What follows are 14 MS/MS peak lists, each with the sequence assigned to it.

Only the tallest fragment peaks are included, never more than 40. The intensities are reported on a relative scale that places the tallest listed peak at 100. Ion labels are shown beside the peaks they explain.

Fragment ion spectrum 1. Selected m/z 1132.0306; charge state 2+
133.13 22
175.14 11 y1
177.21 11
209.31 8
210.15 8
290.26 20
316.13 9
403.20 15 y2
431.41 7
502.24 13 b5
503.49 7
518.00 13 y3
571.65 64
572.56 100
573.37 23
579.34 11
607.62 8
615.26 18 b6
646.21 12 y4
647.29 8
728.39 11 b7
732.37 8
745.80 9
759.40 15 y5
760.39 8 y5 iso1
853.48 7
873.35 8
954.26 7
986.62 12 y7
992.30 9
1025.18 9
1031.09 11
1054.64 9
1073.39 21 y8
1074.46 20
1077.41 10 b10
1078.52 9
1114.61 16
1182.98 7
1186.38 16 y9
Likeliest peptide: ADAEDLLDSFLSNILQDC[+125.0477]R (confidence 0.90)
Source protein: MMS19 nucleotide excision repair protein homolog (MMS19, Q96T76)

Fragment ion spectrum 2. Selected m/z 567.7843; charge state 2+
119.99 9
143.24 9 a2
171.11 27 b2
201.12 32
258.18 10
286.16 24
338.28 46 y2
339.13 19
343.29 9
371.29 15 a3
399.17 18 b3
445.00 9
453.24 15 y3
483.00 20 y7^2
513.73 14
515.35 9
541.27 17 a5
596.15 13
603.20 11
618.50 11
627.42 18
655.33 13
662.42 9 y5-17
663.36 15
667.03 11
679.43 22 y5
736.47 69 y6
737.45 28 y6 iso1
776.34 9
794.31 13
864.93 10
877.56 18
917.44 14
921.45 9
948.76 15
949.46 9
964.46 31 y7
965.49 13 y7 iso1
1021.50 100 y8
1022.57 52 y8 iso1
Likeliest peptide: LGC[+125.0477]GLLDYR (confidence 0.90)
Source protein: Presequence protease, mitochondrial (PITRM1, Q5JRX3)

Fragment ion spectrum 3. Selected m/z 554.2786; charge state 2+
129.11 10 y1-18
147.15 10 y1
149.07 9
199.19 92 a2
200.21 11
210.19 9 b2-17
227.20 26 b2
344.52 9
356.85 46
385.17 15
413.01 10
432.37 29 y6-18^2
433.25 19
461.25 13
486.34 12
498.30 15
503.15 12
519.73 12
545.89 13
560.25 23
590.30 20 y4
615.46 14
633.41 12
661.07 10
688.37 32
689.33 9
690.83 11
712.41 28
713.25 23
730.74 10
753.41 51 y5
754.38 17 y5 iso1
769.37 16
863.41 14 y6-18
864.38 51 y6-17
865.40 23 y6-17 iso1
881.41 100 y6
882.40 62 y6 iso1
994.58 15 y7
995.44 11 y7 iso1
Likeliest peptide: LIQYC[+125.0477]QSK (confidence 0.90)
Source protein: Aldo-keto reductase family 1 member B1 (AKR1B1, P15121)

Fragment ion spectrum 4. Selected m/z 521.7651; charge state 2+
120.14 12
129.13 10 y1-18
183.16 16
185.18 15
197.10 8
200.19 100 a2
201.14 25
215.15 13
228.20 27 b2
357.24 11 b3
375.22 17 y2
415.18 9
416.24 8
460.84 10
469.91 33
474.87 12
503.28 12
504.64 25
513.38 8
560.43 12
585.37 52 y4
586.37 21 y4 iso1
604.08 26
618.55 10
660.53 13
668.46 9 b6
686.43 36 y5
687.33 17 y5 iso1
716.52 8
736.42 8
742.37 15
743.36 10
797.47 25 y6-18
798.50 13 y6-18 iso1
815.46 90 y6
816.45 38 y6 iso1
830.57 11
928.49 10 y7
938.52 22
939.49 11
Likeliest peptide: NLETPLC[+125.0477]K (confidence 0.90)
Source protein: Adenylate kinase 2, mitochondrial (AK2, P54819)

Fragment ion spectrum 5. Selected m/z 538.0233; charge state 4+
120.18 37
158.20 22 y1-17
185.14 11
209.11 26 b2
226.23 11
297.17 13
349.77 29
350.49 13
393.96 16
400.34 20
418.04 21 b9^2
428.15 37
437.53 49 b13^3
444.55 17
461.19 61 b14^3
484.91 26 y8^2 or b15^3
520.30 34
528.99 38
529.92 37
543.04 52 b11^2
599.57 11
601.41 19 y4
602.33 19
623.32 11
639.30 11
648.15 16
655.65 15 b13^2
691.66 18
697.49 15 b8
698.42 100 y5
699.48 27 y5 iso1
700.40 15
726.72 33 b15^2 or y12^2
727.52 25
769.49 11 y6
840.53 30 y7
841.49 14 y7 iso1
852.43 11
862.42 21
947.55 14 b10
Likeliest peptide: HASGGSTVHIHPQAAPVVC[+125.0477]R (confidence 0.90)
Source protein: E3 ubiquitin-protein ligase HUWE1 (HUWE1, Q7Z6Z7)

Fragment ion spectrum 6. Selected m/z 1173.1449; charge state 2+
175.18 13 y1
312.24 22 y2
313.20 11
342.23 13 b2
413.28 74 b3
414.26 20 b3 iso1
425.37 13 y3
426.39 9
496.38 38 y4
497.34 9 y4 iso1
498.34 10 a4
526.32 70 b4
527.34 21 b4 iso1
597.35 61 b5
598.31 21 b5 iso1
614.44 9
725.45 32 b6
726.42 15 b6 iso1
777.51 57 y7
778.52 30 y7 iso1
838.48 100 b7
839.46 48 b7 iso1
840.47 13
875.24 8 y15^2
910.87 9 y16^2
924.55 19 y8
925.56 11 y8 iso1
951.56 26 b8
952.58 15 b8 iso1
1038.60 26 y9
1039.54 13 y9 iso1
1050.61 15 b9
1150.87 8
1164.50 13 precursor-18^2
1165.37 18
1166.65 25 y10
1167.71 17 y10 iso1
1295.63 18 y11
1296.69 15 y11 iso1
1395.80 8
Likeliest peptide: C[+125.0477]IALAQLLVEQNFPAIAIHR (confidence 0.90)
Source protein: Spliceosome RNA helicase DDX39B (DDX39B, Q13838)

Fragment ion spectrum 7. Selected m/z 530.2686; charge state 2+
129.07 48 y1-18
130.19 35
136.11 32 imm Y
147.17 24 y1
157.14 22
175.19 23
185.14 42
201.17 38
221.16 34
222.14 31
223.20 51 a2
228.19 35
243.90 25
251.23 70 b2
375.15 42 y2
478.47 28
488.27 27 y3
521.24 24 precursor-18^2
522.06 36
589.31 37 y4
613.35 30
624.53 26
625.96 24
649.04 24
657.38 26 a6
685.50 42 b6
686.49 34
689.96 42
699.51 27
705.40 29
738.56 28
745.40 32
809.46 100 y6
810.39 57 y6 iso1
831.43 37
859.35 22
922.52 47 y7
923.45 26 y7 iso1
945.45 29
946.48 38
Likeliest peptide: HLGYTLC[+125.0477]K (confidence 0.90)
Source protein: E3 ubiquitin-protein ligase HUWE1 (HUWE1, Q7Z6Z7)

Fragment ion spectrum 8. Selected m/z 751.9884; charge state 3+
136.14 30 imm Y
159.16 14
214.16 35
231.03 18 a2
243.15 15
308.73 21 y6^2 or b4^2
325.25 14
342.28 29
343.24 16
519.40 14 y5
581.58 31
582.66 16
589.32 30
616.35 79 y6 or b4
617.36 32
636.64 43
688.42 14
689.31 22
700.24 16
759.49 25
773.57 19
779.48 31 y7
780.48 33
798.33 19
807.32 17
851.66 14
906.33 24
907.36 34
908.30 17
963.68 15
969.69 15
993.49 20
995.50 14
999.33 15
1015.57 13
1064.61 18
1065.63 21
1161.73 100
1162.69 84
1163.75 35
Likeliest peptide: EEEC[+125.0477]HFYAGGQVYPGEASR (confidence 0.90)
Source protein: Peroxiredoxin-4 (PRDX4, Q13162)

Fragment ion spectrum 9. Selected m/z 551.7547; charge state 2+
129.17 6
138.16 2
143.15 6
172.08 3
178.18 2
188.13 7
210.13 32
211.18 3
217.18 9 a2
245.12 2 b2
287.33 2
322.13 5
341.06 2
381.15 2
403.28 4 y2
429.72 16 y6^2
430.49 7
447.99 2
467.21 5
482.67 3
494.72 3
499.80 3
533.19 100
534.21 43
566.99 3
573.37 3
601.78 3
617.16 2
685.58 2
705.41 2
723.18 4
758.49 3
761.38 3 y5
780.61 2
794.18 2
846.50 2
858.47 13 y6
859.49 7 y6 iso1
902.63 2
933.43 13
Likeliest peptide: MLPDKDC[+125.0477]R (confidence 0.90)
Source protein: Cofilin-1 (CFL1, P23528)

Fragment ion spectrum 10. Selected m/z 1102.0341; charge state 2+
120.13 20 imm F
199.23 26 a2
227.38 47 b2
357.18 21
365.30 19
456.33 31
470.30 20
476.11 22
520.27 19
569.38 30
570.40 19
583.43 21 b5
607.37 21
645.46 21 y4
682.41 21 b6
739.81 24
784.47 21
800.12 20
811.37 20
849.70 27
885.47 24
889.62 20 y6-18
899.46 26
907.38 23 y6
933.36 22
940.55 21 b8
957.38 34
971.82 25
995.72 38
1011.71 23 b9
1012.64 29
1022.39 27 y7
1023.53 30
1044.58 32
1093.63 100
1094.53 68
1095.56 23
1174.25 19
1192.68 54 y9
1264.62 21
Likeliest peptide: ILLDQVEEAVADFDEC[+125.0477]IR (confidence 0.90)
Source protein: Mitochondrial import receptor subunit TOM70 (TOMM70, O94826)

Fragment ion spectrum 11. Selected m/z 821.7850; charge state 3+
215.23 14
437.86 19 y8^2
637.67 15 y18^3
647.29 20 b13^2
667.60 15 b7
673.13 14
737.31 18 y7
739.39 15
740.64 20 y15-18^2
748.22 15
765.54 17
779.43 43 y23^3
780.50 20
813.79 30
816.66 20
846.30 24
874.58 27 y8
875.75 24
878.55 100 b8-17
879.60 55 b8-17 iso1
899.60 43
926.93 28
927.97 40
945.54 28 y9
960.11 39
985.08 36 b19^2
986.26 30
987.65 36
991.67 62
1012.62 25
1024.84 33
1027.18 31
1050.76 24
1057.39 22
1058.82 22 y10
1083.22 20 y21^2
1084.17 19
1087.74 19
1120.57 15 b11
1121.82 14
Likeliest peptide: KGLIAAIC[+125.0477]AGPTALLAHEIGFGSK (confidence 0.90)
Source protein: Parkinson disease protein 7 (PARK7, Q99497)

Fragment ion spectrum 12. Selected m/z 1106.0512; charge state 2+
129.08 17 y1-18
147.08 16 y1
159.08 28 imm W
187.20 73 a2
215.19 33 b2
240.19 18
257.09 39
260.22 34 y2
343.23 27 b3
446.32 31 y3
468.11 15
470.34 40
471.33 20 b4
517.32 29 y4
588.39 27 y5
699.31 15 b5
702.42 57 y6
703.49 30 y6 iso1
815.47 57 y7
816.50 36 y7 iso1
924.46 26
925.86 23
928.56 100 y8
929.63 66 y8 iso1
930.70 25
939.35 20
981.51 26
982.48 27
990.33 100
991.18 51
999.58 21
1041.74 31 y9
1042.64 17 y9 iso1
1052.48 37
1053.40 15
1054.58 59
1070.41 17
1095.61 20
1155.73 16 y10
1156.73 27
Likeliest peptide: TIQQC[+125.0477]C[+125.0477]ENILLNAAWLK (confidence 0.90)
Source protein: Puromycin-sensitive aminopeptidase (NPEPPS, P55786)

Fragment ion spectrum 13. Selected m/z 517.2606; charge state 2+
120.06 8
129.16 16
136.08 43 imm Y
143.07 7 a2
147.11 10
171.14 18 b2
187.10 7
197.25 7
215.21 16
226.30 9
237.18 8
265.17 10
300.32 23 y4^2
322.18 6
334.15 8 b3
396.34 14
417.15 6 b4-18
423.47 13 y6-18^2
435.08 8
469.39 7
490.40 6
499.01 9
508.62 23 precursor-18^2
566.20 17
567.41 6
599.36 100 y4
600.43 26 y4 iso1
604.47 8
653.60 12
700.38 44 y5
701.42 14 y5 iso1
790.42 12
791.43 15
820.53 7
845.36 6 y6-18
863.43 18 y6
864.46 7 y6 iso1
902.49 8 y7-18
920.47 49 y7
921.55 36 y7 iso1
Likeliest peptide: LGYTPVC[+125.0477]R (confidence 0.90)
Source protein: Platelet-activating factor acetylhydrolase IB subunit alpha1 (PAFAH1B3, Q15102)

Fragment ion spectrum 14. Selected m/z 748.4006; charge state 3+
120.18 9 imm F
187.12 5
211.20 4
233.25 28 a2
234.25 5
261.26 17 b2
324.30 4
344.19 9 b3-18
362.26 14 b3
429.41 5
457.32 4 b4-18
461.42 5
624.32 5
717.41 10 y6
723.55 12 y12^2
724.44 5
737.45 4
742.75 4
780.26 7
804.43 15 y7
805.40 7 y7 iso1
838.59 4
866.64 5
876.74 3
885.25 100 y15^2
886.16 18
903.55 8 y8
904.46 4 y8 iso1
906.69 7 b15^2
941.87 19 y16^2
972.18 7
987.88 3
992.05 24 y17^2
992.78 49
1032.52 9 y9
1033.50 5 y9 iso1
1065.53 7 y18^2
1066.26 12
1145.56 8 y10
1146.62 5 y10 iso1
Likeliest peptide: LFTLPLLHYLEVSGC[+125.0477]GSLR (confidence 0.90)
Source protein: Leucine-rich repeat-containing protein 47 (LRRC47, Q8N1G4)

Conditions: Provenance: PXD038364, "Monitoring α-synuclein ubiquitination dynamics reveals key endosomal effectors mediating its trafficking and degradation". Biological source: Homo sapiens. Anti-alpha-synuclein immunoprecipitation, on-bead reduction, iodoacetamide alkylation, SMART Digest trypsin at 70°C; nanoLC on 50 cm EasySpray column, 60 min gradient; Orbitrap Fusion Lumos or Q Exactive, HCD with ion trap MS2, label-free MaxQuant quantification. Digested with trypsin. Low-resolution MS/MS; allow 0.5 m/z on fragment masses.